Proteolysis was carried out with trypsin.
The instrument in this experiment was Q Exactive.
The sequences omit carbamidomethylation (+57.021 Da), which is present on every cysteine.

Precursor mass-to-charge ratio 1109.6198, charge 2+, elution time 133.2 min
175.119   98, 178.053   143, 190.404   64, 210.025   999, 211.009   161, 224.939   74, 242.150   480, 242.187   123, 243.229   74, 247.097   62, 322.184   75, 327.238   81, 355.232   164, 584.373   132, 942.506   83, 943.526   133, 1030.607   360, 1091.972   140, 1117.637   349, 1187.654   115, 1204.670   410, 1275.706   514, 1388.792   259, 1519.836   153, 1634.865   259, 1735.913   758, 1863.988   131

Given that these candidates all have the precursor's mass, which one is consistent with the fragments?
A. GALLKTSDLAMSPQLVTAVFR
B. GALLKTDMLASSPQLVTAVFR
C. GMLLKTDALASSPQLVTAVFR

B fits best.

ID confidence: 0.99
Fragment matches:
y1	175.119
b3	242.150
LK internal	242.187
y2	322.184
a4	327.238
b4	355.232
b6	584.373
b9	943.526
y9	1030.607
y10	1117.637
y11-NH3	1187.654
y11	1204.670
y12	1275.706
y13	1388.792
y14	1519.836
y15	1634.865
y16	1735.913
y17	1863.988